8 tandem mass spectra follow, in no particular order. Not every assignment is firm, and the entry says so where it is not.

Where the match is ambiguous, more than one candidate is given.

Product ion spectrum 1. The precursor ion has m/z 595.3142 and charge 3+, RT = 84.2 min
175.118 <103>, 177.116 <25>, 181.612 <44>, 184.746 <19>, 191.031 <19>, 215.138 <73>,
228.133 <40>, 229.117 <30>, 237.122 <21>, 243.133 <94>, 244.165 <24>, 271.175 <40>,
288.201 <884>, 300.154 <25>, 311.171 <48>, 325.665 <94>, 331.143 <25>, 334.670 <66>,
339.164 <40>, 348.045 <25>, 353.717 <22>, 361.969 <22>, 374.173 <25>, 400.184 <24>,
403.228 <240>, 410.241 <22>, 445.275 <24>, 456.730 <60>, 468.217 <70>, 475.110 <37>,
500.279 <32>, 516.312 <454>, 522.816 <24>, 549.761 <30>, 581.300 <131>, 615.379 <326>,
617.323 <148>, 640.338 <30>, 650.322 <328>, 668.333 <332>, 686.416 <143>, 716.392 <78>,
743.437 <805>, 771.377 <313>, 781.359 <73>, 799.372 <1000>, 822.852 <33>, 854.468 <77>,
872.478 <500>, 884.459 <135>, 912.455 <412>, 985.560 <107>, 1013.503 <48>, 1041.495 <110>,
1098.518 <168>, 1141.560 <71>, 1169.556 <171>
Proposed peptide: (pyro)-ERAEISMLEGAVLDIR
Chance of being right: 40%
Annotated peaks:
175.118 <103> [y1], 177.116 <25> [?], 181.612 <44> [?], 184.746 <19> [?], 191.031 <19> [?], 215.138 <73> [int. EI-CO],
228.133 <40> [int. GAV], 229.117 <30> [int. LD], 237.122 <21> [?], 243.133 <94> [int. EI], 244.165 <24> [?], 271.175 <40> [y2-NH3],
288.201 <884> [y2], 300.154 <25> [int. LEG], 311.171 <48> [?], 325.665 <94> [b6-H2O++], 331.143 <25> [?], 334.670 <66> [b6++],
339.164 <40> [?], 348.045 <25> [?], 353.717 <22> [?], 361.969 <22> [?], 374.173 <25> [int. MLE], 400.184 <24> [?],
403.228 <240> [y3], 410.241 <22> [?], 445.275 <24> [?], 456.730 <60> [b8++], 468.217 <70> [b4], 475.110 <37> [?],
500.279 <32> [?], 516.312 <454> [y4], 522.816 <24> [?], 549.761 <30> [b10++], 581.300 <131> [b5], 615.379 <326> [y5],
617.323 <148> [?], 640.338 <30> [a6], 650.322 <328> [b6-H2O], 668.333 <332> [b6], 686.416 <143> [y6], 716.392 <78> [?],
743.437 <805> [y7], 771.377 <313> [a7], 781.359 <73> [b7-H2O], 799.372 <1000> [b7], 822.852 <33> [?], 854.468 <77> [y8-H2O],
872.478 <500> [y8], 884.459 <135> [a8], 912.455 <412> [b8], 985.560 <107> [y9], 1013.503 <48> [a9], 1041.495 <110> [b9],
1098.518 <168> [b10], 1141.560 <71> [a11], 1169.556 <171> [b11]

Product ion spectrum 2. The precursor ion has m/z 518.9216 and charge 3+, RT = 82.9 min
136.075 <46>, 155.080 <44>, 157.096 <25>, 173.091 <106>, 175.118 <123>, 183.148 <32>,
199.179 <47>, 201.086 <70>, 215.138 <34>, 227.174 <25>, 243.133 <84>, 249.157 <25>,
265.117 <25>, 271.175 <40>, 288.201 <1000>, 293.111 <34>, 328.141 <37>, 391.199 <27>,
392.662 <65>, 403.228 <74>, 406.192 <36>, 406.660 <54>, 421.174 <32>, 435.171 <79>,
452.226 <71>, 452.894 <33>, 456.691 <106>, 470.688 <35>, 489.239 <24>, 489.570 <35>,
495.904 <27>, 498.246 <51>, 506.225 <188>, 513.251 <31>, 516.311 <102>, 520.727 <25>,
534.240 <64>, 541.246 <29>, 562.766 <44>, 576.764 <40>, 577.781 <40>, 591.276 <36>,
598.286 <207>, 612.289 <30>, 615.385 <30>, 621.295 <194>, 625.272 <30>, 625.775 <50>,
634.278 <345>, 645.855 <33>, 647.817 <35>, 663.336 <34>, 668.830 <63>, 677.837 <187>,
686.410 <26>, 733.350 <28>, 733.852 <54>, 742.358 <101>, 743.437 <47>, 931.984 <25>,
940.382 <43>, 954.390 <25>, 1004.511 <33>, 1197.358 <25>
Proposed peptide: AEISMLEGAVLDIR plus a potassium ion in place of a proton (+37.956 Da), site not determined
Chance of being right: 90%
Annotated peaks:
136.075 <46> [?], 155.080 <44> [?], 157.096 <25> [?], 173.091 <106> [a2], 175.118 <123> [y1], 183.148 <32> [?],
199.179 <47> [?], 201.086 <70> [b2], 215.138 <34> [int. EI-CO], 227.174 <25> [?], 243.133 <84> [int. EI], 249.157 <25> [?],
265.117 <25> [?], 271.175 <40> [y2-NH3], 288.201 <1000> [y2], 293.111 <34> [?], 328.141 <37> [?], 391.199 <27> [?],
392.662 <65> [?], 403.228 <74> [y3], 406.192 <36> [?], 406.660 <54> [?], 421.174 <32> [?], 435.171 <79> [?],
452.226 <71> [y12+++], 452.894 <33> [?], 456.691 <106> [?], 470.688 <35> [?], 489.239 <24> [?], 489.570 <35> [?],
495.904 <27> [?], 498.246 <51> [?], 506.225 <188> [?], 513.251 <31> [p-NH3+++], 516.311 <102> [y4], 520.727 <25> [?],
534.240 <64> [?], 541.246 <29> [?], 562.766 <44> [?], 576.764 <40> [?], 577.781 <40> [y10++], 591.276 <36> [?],
598.286 <207> [?], 612.289 <30> [y11-H2O++], 615.385 <30> [y5], 621.295 <194> [y11++], 625.272 <30> [?], 625.775 <50> [?],
634.278 <345> [?], 645.855 <33> [?], 647.817 <35> [?], 663.336 <34> [?], 668.830 <63> [y12-H2O++], 677.837 <187> [y12++],
686.410 <26> [y6], 733.350 <28> [y13-H2O++], 733.852 <54> [y13-NH3++], 742.358 <101> [y13++], 743.437 <47> [y7], 931.984 <25> [?],
940.382 <43> [b9], 954.390 <25> [?], 1004.511 <33> [?], 1197.358 <25> [?]

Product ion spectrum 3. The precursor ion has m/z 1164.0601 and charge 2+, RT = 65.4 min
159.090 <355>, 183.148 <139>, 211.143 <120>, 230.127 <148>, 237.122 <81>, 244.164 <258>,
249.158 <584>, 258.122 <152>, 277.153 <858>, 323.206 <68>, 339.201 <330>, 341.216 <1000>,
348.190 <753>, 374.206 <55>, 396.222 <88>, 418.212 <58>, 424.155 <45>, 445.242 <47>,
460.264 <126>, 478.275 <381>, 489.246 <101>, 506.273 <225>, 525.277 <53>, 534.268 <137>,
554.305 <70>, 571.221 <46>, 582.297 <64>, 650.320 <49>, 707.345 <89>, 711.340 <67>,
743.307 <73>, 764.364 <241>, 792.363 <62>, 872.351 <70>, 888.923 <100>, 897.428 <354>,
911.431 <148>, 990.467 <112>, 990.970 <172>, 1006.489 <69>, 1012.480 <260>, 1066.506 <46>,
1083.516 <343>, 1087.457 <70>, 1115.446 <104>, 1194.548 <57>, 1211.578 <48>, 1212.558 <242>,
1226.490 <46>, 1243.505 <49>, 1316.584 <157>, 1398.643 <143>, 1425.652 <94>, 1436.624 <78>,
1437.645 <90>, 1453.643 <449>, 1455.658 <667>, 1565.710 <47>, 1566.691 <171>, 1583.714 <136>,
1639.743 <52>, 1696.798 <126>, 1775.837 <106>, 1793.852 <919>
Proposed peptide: YIAWPLQGWQ(deam)ATFGGGDHPPK
Chance of being right: 99%
Intensity explained: 85%
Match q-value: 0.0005
Annotated peaks:
159.090 <355> [immonium W], 183.148 <139> [int. PL-CO], 211.143 <120> [int. PL], 230.127 <148> [int. AW-CO], 237.122 <81> [?], 244.164 <258> [y2],
249.158 <584> [a2], 258.122 <152> [int. AW], 277.153 <858> [b2], 323.206 <68> [y3-H2O], 339.201 <330> [int. PLQ], 341.216 <1000> [y3],
348.190 <753> [b3], 374.206 <55> [?], 396.222 <88> [int. PLQG], 418.212 <58> [?], 424.155 <45> [?], 445.242 <47> [?],
460.264 <126> [y4-H2O], 478.275 <381> [y4], 489.246 <101> [?], 506.273 <225> [a4], 525.277 <53> [int. WPLQ], 534.268 <137> [b4],
554.305 <70> [?], 571.221 <46> [?], 582.297 <64> [int. PLQGW], 650.320 <49> [y6], 707.345 <89> [y7], 711.340 <67> [int. PLQGWQ(deam)],
743.307 <73> [?], 764.364 <241> [y8], 792.363 <62> [y15++], 872.351 <70> [?], 888.923 <100> [y17-NH3++], 897.428 <354> [y17++],
911.431 <148> [y9], 990.467 <112> [y18++], 990.970 <172> [y18++ iso1], 1006.489 <69> [?], 1012.480 <260> [y10], 1066.506 <46> [?],
1083.516 <343> [y11], 1087.457 <70> [?], 1115.446 <104> [?], 1194.548 <57> [y12-H2O], 1211.578 <48> [?], 1212.558 <242> [y12],
1226.490 <46> [?], 1243.505 <49> [?], 1316.584 <157> [?], 1398.643 <143> [y13], 1425.652 <94> [?], 1436.624 <78> [?],
1437.645 <90> [y14-H2O], 1453.643 <449> [?], 1455.658 <667> [y14], 1565.710 <47> [y15-H2O], 1566.691 <171> [y15-NH3], 1583.714 <136> [y15],
1639.743 <52> [?], 1696.798 <126> [y16], 1775.837 <106> [y17-H2O], 1793.852 <919> [y17]

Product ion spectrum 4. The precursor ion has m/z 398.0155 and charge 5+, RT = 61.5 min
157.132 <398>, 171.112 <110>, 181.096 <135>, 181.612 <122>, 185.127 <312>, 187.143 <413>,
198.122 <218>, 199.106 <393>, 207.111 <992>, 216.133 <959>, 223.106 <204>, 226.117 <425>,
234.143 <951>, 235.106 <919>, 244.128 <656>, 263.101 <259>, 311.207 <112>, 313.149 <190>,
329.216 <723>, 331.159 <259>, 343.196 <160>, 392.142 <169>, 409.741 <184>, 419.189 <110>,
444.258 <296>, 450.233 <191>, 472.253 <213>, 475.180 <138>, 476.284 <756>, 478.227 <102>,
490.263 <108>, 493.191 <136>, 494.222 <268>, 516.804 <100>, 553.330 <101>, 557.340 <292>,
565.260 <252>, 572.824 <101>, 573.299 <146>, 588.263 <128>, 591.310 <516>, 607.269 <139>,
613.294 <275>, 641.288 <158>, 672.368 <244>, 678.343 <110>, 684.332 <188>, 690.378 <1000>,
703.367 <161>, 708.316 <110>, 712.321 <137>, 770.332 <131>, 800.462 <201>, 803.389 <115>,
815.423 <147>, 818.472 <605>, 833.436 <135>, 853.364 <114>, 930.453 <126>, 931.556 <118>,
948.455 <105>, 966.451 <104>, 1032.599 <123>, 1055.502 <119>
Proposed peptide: IAYSKDFETLKVDFLS(-h2o)K
Chance of being right: 90%
Intensity explained: 66%
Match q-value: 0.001
Annotated peaks:
157.132 <398> [a2], 171.112 <110> [?], 181.096 <135> [?], 181.612 <122> [?], 185.127 <312> [b2], 187.143 <413> [?],
198.122 <218> [y2-H2O], 199.106 <393> [y2-NH3], 207.111 <992> [int. AY-CO], 216.133 <959> [y2], 223.106 <204> [?], 226.117 <425> [?],
234.143 <951> [?], 235.106 <919> [int. AY], 244.128 <656> [int. KD], 263.101 <259> [int. DF], 311.207 <112> [y3-H2O], 313.149 <190> [?],
329.216 <723> [y3], 331.159 <259> [b6-NH3++], 343.196 <160> [int. KVD], 392.142 <169> [int. DFE], 409.741 <184> [y7++], 419.189 <110> [?],
444.258 <296> [?], 450.233 <191> [int. AYSK], 472.253 <213> [?], 475.180 <138> [?], 476.284 <756> [y4], 478.227 <102> [int. SKDF],
490.263 <108> [int. KVDF], 493.191 <136> [int. DFET], 494.222 <268> [int. YSKD], 516.804 <100> [y9++], 553.330 <101> [?], 557.340 <292> [?],
565.260 <252> [?], 572.824 <101> [?], 573.299 <146> [y5-H2O], 588.263 <128> [?], 591.310 <516> [y5], 607.269 <139> [?],
613.294 <275> [?], 641.288 <158> [?], 672.368 <244> [y6-H2O], 678.343 <110> [b6], 684.332 <188> [?], 690.378 <1000> [y6],
703.367 <161> [y12-H2O++], 708.316 <110> [?], 712.321 <137> [?], 770.332 <131> [?], 800.462 <201> [y7-H2O], 803.389 <115> [?],
815.423 <147> [?], 818.472 <605> [y7], 833.436 <135> [?], 853.364 <114> [?], 930.453 <126> [?], 931.556 <118> [y8],
948.455 <105> [?], 966.451 <104> [?], 1032.599 <123> [y9], 1055.502 <119> [b9]

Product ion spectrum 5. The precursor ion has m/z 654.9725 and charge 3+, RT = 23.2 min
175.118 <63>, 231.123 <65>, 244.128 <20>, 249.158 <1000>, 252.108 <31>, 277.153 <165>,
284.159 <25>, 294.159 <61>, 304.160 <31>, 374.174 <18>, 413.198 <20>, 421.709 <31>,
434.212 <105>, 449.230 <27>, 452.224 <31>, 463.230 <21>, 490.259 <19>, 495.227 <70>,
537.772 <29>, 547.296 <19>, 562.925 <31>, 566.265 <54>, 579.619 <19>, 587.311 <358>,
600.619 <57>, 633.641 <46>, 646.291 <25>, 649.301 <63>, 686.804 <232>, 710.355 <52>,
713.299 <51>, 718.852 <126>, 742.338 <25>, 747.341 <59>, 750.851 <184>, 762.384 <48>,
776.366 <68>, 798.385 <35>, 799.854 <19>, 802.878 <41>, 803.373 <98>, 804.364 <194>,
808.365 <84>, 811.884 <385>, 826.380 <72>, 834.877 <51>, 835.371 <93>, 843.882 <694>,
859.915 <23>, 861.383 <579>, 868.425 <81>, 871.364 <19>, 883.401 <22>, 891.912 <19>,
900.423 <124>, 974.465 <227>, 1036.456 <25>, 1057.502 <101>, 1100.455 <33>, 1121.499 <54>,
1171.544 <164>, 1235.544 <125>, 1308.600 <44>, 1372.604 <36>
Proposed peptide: YIADKHNM(ox)LGGC(cam)PK(cm)ER
Chance of being right: 75%
Annotated peaks:
175.118 <63> [y1], 231.123 <65> [?], 244.128 <20> [int. DK], 249.158 <1000> [a2], 252.108 <31> [int. HN], 277.153 <165> [b2],
284.159 <25> [int. PK(cm)], 294.159 <61> [y4++], 304.160 <31> [y2], 374.174 <18> [y5++], 413.198 <20> [b7-NH3++], 421.709 <31> [b7++],
434.212 <105> [?], 449.230 <27> [?], 452.224 <31> [int. ADKH], 463.230 <21> [?], 490.259 <19> [y3], 495.227 <70> [b8++],
537.772 <29> [?], 547.296 <19> [?], 562.925 <31> [y14+++], 566.265 <54> [?], 579.619 <19> [?], 587.311 <358> [y4],
600.619 <57> [y15+++], 633.641 <46> [p-CH4SO+++], 646.291 <25> [?], 649.301 <63> [p-NH3+++], 686.804 <232> [y11++], 710.355 <52> [b6-H2O],
713.299 <51> [?], 718.852 <126> [y12-CH4SO++], 742.338 <25> [y12-NH3++], 747.341 <59> [y5], 750.851 <184> [y12++], 762.384 <48> [?],
776.366 <68> [y13-CH4SO++], 798.385 <35> [?], 799.854 <19> [y13-NH3++], 802.878 <41> [?], 803.373 <98> [?], 804.364 <194> [y6],
808.365 <84> [y13++], 811.884 <385> [y14-CH4SO++], 826.380 <72> [?], 834.877 <51> [y14-H2O++], 835.371 <93> [y14-NH3++], 843.882 <694> [y14++],
859.915 <23> [?], 861.383 <579> [y7], 868.425 <81> [y15-CH4SO++], 871.364 <19> [?], 883.401 <22> [?], 891.912 <19> [y15-NH3++],
900.423 <124> [y15++], 974.465 <227> [y8], 1036.456 <25> [?], 1057.502 <101> [y9-CH4SO], 1100.455 <33> [?], 1121.499 <54> [y9],
1171.544 <164> [y10-CH4SO], 1235.544 <125> [y10], 1308.600 <44> [y11-CH4SO], 1372.604 <36> [y11]

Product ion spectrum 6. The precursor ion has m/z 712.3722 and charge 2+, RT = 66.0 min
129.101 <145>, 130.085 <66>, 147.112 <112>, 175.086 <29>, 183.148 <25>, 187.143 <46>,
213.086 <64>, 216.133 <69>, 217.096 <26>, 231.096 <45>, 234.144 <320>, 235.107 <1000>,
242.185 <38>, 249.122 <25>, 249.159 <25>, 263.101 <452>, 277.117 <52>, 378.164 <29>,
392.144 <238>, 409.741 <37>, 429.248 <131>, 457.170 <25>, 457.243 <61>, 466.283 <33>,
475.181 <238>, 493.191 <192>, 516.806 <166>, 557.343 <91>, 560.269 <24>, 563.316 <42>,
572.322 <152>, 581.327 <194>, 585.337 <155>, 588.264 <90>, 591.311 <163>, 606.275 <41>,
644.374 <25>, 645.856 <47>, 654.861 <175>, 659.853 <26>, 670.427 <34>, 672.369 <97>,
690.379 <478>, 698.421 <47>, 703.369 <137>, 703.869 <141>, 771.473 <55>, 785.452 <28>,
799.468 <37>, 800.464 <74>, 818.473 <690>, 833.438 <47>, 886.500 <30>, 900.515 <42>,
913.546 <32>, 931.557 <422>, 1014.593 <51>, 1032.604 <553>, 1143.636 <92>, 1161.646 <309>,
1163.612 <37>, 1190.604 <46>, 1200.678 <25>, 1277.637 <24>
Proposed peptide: DFETLKVD(-h2o)FLSK
Chance of being right: 85%
Intensity explained: 88%
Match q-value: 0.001
Annotated peaks:
129.101 <145> [y1-H2O], 130.085 <66> [y1-NH3], 147.112 <112> [y1], 175.086 <29> [?], 183.148 <25> [?], 187.143 <46> [?],
213.086 <64> [int. ET-H2O], 216.133 <69> [y2-H2O], 217.096 <26> [?], 231.096 <45> [int. ET], 234.144 <320> [y2], 235.107 <1000> [a2],
242.185 <38> [int. LK], 249.122 <25> [int. FE-CO], 249.159 <25> [?], 263.101 <452> [b2], 277.117 <52> [int. FE], 378.164 <29> [int. FET],
392.144 <238> [b3], 409.741 <37> [y7++], 429.248 <131> [?], 457.170 <25> [?], 457.243 <61> [int. VD(-h2o)FL], 466.283 <33> [y8++],
475.181 <238> [b4-H2O], 493.191 <192> [b4], 516.806 <166> [y9++], 557.343 <91> [?], 560.269 <24> [?], 563.316 <42> [?],
572.322 <152> [y10-H2O++], 581.327 <194> [y10++], 585.337 <155> [?], 588.264 <90> [b5-H2O], 591.311 <163> [y5], 606.275 <41> [b5],
644.374 <25> [?], 645.856 <47> [y11-H2O++], 654.861 <175> [y11++], 659.853 <26> [?], 670.427 <34> [?], 672.369 <97> [y6-H2O],
690.379 <478> [y6], 698.421 <47> [?], 703.369 <137> [p-H2O++], 703.869 <141> [p-H2O++ iso1], 771.473 <55> [?], 785.452 <28> [?],
799.468 <37> [?], 800.464 <74> [y7-H2O], 818.473 <690> [y7], 833.438 <47> [b7], 886.500 <30> [?], 900.515 <42> [?],
913.546 <32> [y8-H2O], 931.557 <422> [y8], 1014.593 <51> [y9-H2O], 1032.604 <553> [y9], 1143.636 <92> [y10-H2O], 1161.646 <309> [y10],
1163.612 <37> [?], 1190.604 <46> [b10], 1200.678 <25> [?], 1277.637 <24> [b11]

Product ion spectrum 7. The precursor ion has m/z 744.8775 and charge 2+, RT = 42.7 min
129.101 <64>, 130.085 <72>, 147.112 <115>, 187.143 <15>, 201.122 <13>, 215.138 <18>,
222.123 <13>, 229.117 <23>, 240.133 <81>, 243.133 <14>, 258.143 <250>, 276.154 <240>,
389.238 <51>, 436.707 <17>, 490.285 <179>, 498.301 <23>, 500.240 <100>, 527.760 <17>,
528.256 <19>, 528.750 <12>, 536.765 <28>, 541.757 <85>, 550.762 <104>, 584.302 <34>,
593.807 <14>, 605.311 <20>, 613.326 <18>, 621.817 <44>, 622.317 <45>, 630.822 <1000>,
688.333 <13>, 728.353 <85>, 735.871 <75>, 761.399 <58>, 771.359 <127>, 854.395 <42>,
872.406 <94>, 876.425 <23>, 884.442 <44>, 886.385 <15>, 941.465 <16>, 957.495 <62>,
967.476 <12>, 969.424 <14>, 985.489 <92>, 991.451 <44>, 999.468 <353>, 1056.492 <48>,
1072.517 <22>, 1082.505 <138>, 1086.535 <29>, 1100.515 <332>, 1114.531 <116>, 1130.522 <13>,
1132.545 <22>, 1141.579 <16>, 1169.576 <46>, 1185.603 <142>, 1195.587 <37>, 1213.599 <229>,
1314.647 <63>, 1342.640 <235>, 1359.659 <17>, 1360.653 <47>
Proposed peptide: LDLRDDK(fo)DTIEK
Chance of being right: 90%
Intensity explained: 81%
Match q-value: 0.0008
Annotated peaks:
129.101 <64> [y1-H2O], 130.085 <72> [y1-NH3], 147.112 <115> [y1], 187.143 <15> [int. TI-CO], 201.122 <13> [a2], 215.138 <18> [int. TI],
222.123 <13> [?], 229.117 <23> [b2], 240.133 <81> [?], 243.133 <14> [int. IE], 258.143 <250> [y2-H2O], 276.154 <240> [y2],
389.238 <51> [y3], 436.707 <17> [?], 490.285 <179> [y4], 498.301 <23> [b4], 500.240 <100> [b8++], 527.760 <17> [?],
528.256 <19> [?], 528.750 <12> [?], 536.765 <28> [?], 541.757 <85> [b9-H2O++], 550.762 <104> [b9++], 584.302 <34> [?],
593.807 <14> [?], 605.311 <20> [y5], 613.326 <18> [b5], 621.817 <44> [y10-H2O++], 622.317 <45> [y10-H2O++ iso1], 630.822 <1000> [y10++],
688.333 <13> [y11++], 728.353 <85> [b6], 735.871 <75> [p-H2O++], 761.399 <58> [y6], 771.359 <127> [?], 854.395 <42> [?],
872.406 <94> [?], 876.425 <23> [y7], 884.442 <44> [b7], 886.385 <15> [?], 941.465 <16> [?], 957.495 <62> [?],
967.476 <12> [?], 969.424 <14> [?], 985.489 <92> [?], 991.451 <44> [y8], 999.468 <353> [b8], 1056.492 <48> [?],
1072.517 <22> [a9], 1082.505 <138> [b9-H2O], 1086.535 <29> [?], 1100.515 <332> [b9], 1114.531 <116> [?], 1130.522 <13> [y9-NH3],
1132.545 <22> [?], 1141.579 <16> [?], 1169.576 <46> [?], 1185.603 <142> [a10], 1195.587 <37> [b10-H2O], 1213.599 <229> [b10],
1314.647 <63> [a11], 1342.640 <235> [b11], 1359.659 <17> [?], 1360.653 <47> [?]

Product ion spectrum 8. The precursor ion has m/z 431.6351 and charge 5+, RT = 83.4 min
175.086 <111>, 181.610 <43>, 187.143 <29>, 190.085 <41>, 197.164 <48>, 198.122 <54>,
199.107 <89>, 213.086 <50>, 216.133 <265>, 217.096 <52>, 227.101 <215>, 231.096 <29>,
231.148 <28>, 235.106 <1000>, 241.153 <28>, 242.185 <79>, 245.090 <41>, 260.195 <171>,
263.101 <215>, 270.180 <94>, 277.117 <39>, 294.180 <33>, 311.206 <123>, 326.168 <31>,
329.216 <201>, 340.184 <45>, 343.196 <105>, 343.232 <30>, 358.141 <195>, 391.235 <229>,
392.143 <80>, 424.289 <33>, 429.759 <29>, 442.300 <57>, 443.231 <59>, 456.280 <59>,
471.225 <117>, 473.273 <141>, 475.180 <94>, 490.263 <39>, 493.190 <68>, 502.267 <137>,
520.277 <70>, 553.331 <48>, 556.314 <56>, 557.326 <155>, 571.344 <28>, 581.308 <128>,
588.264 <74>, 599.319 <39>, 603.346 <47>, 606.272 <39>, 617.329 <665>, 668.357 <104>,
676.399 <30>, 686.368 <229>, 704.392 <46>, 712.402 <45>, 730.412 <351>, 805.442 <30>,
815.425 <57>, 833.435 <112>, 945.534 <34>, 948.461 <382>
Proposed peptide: DFETLKVDFLSKLPEMLK picked at isotope +1
Chance of being right: 99%
Intensity explained: 80%
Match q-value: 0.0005
Annotated peaks:
175.086 <111> [?], 181.610 <43> [?], 187.143 <29> [?], 190.085 <41> [?], 197.164 <48> [?], 198.122 <54> [int. SK-H2O],
199.107 <89> [int. PE-CO], 213.086 <50> [int. ET-H2O], 216.133 <265> [int. SK], 217.096 <52> [?], 227.101 <215> [int. PE], 231.096 <29> [int. ET],
231.148 <28> [?], 235.106 <1000> [a2], 241.153 <28> [?], 242.185 <79> [y2-H2O], 245.090 <41> [b2-H2O], 260.195 <171> [y2],
263.101 <215> [b2], 270.180 <94> [?], 277.117 <39> [int. FE], 294.180 <33> [?], 311.206 <123> [int. LSK-H2O], 326.168 <31> [?],
329.216 <201> [int. LSK], 340.184 <45> [int. LPE], 343.196 <105> [int. KVD], 343.232 <30> [int. TLK], 358.141 <195> [int. PEM], 391.235 <229> [y3],
392.143 <80> [b3], 424.289 <33> [?], 429.759 <29> [y7++], 442.300 <57> [int. TLKV], 443.231 <59> [?], 456.280 <59> [int. LKVD],
471.225 <117> [int. LPEM], 473.273 <141> [y8++], 475.180 <94> [b4-H2O], 490.263 <39> [int. KVDF], 493.190 <68> [b4], 502.267 <137> [y4-H2O],
520.277 <70> [y4], 553.331 <48> [?], 556.314 <56> [?], 557.326 <155> [?], 571.344 <28> [?], 581.308 <128> [?],
588.264 <74> [b5-H2O], 599.319 <39> [y5-H2O], 603.346 <47> [y10++], 606.272 <39> [b5], 617.329 <665> [y5], 668.357 <104> [?],
676.399 <30> [?], 686.368 <229> [?], 704.392 <46> [?], 712.402 <45> [y6-H2O], 730.412 <351> [y6], 805.442 <30> [a7],
815.425 <57> [b7-H2O], 833.435 <112> [b7], 945.534 <34> [y8], 948.461 <382> [b8]

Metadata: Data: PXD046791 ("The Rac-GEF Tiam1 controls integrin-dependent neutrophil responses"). The sample was obtained from Mus musculus. The study asks how the Rac-GEF Tiam1 controls neutrophil adhesion, migration and effector responses. Proteins binding nucleotide-free GST-Rac1-G15A were pulled down from fMLP-stimulated wild type and Tiam1 knockout mouse neutrophils and identified by mass spectrometry. Sample details: material: neutrophils; treatment: fMLP; bait GST-Rac1-G15A; extract: GST-Rac1-G15A pull-down, high-pH reversed-phase fractions. The protease here was trypsin. Instrument: Orbitrap Fusion Lumos, HCD.